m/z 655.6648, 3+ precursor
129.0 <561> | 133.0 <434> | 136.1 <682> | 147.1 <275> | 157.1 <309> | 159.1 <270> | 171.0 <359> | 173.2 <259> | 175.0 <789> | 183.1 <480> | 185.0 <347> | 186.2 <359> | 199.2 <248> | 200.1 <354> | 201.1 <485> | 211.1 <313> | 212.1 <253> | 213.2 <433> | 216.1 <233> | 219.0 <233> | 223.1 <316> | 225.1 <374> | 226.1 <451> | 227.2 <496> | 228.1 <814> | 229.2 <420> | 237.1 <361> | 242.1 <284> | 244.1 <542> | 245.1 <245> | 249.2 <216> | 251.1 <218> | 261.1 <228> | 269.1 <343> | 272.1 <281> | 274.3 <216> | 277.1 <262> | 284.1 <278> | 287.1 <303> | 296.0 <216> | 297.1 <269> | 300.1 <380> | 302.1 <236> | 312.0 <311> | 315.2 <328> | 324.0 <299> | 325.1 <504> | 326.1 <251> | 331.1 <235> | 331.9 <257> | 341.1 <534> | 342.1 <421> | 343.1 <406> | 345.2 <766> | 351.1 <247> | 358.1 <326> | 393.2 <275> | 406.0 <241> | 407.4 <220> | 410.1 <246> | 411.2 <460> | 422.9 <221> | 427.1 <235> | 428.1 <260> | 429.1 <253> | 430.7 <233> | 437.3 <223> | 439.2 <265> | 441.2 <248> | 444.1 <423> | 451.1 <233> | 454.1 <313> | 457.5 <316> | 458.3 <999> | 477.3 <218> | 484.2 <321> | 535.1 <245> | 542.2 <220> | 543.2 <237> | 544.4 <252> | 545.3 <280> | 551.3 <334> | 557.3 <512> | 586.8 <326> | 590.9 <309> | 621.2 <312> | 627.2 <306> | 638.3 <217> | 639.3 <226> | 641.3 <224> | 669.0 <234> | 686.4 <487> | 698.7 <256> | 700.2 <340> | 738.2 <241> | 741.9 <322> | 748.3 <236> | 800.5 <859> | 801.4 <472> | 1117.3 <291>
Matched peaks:
157.1,y1-H2O
173.2,y3²⁺
175.0,y1
200.1,a2
228.1,b2
341.1,b3
345.2,y3
437.3,b4-NH3
441.2,y8-H2O²⁺ or y4-NH3
458.3,y4
557.3,y5
621.2,b5
686.4,y6
800.5,y7
801.4,y7 iso1
Peptide: LNIIS[Phospho]NLDCVNEVIGIR, confident, 99%
PTMs: phosphorylation on S5 | Calculated mass: 1963.9802 Da | Precursor mass error: -3.9 ppm | Bond coverage: 9 of 16 | Source protein: Serine/threonine-protein phosphatase 2A 65 kDa regulatory subunit A beta isoform (Ppp2r1b, Q4QQT4) | Measured neutral mass: 1963.973 Da | Residues whose order the peaks leave open: L1-N2, I4-S5, N6-V10, G15-I16

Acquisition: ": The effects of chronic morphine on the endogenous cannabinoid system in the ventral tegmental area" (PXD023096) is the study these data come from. Species: Rattus norvegicus. The study asks how repeated (sustained) morphine exposure alters the endogenous cannabinoid system in the rat ventral tegmental area. Ventral tegmental area tissue from rats given morphine or saline twice daily for five days was compared by label-free proteomics: eight rats, each lane cut into seven gel slices. Conditions of this sample: strain: Sprague Dawley; material: ventral tegmental area tissue; extract: RIPA lysate, SDS-PAGE in-gel trypsin digest. The mass spectrometer used for acquisition was Orbitrap Fusion Lumos. Fragment m/z values are accurate only to about 0.5.